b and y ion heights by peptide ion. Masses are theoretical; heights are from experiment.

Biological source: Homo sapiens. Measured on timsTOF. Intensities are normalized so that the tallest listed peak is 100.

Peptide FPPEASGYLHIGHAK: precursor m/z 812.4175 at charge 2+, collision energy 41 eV
245.1284 (100.0) [b2]
355.2088 (30.6) [y3]
471.2238 (72.6) [b4]
525.3143 (70.2) [y5]
629.2930 (35.5) [b6]
995.5421 (83.9) [y9]
1082.5741 (51.6) [y10]
1153.6113 (29.0) [y11]
1379.7067 (28.2) [y13]

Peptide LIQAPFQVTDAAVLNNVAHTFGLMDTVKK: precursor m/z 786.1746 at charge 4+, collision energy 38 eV
227.1754 (42.4) [b2]
355.2340 (34.7) [b3]
426.2711 (75.0) [b4]
523.3239 (68.1) [b5]
670.3923 (55.6) [b6]
721.3913 (47.9) [y6]
798.4509 (20.1) [b7]
837.9352 (63.2) [y15 2+]
891.4968 (50.7) [y8]
894.4773 (73.6) [y16 2+]
944.0115 (94.4) [y17 2+]
979.5300 (65.3) [y18 2+]
1015.0486 (100.0) [y19 2+]
1072.5620 (31.9) [y20 2+]
1123.0859 (56.2) [y21 2+]
1358.7100 (47.9) [y25 2+]

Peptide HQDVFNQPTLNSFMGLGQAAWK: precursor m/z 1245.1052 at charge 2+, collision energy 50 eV
480.2201 (100.0) [b4]
660.3464 (73.2) [y6]
869.3900 (87.6) [b7]
1309.6357 (79.4) [y12]
1620.8203 (99.0) [y15]

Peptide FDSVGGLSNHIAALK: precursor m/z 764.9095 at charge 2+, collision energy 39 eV
260.1969 (34.2) [y2]
263.1026 (52.7) [b2]
331.2340 (38.0) [y3]
350.1347 (100.0) [b3]
402.2711 (23.6) [y4]
449.2031 (35.0) [b4]
506.2245 (38.4) [b5]
515.3552 (30.0) [y5]
563.2460 (26.2) [b6]
652.4141 (22.8) [y6]
676.3301 (32.5) [b7]
766.4570 (41.4) [y7]
853.4890 (80.6) [y8]
877.4050 (31.2) [b9]
966.5731 (40.5) [y9]
1014.4639 (19.8) [b10]
1023.5945 (65.8) [y10]
1080.6160 (39.7) [y11]
1127.5480 (18.6) [b11]
1179.6844 (21.1) [y12]
1198.5851 (24.9) [b12]
1266.7164 (18.1) [y13]
1269.6222 (24.5) [b13]
1381.7434 (36.3) [y14]
1382.7063 (16.5) [b14]

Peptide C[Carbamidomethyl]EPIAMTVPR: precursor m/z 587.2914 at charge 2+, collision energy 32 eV
272.1717 (6.9) [y2]
290.0805 (16.8) [b2]
371.2401 (19.0) [y3]
387.1333 (9.9) [b3]
472.2878 (22.2) [y4]
500.2173 (18.1) [b4]
571.2545 (6.1) [b5]
603.3283 (9.7) [y5]
674.3654 (78.3) [y6]
702.2949 (3.3) [b6]
787.4495 (24.1) [y7]
884.5023 (100.0) [y8]
1013.5448 (4.7) [y9]